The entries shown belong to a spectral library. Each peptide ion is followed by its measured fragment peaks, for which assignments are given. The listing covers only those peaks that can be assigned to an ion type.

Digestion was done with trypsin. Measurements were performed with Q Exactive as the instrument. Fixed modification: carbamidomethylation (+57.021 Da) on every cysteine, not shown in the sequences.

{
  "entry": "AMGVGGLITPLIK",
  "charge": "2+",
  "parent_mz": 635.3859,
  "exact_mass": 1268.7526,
  "mz": [104.053, 129.103, 130.086, 147.113, 157.098, 171.113, 175.090, 183.150, 189.069, 199.108, 203.085, 211.144, 214.119, 215.139, 228.135, 260.107, 260.198, 294.181, 312.193, 324.230, 341.220, 425.276, 470.334, 553.369, 571.384, 684.469, 854.565, 911.597, 1067.671],
  "y": [10, 62, 8, 19, 6, 4, 77, 15, 11, 11, 63, 33, 3, 8, 23, 68, 27, 4, 15, 15, 5, 5, 100, 5, 23, 6, 4, 43, 5],
  "annotation": ["imm. M", "y1-H2O", "y1-NH3", "y1", "int. GV", "int. GL", "a2", "int. PL-CO", "int. MG", "int. TP", "b2", "int. PL", "int. GVG", "int. IT", "int. GGL", "b3", "y2", "int. ITP-H2O", "int. ITP", "int. PLI", "int. GGLI", "int. LITP", "y4", "y5-H2O", "y5", "y6", "y8", "y9", "y11"]
}
Match confidence: 99%

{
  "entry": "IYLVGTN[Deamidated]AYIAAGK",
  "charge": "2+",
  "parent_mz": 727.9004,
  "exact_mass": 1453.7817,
  "mz": [129.103, 130.087, 136.076, 141.066, 147.113, 159.077, 185.165, 187.072, 204.134, 213.160, 249.160, 270.182, 275.172, 277.155, 346.208, 348.194, 350.136, 390.239, 459.295, 622.356, 693.392, 808.422, 966.483, 1065.557, 1178.643],
  "y": [23, 12, 77, 2, 13, 3, 19, 2, 11, 7, 100, 2, 12, 94, 23, 4, 7, 12, 8, 6, 8, 5, 18, 7, 3],
  "annotation": ["y1-H2O", "y1-NH3", "imm. Y", "int. GT-H2O", "y1", "int. GT", "int. LV-CO", "int. N[Deamidated]A", "y2", "int. LV", "a2", "int. LVG", "y3", "b2", "y4", "int. AYI", "int. N[Deamidated]AY", "b3", "y5", "y6", "y7", "y8", "y10", "y11", "y12"]
}
Match confidence: 99%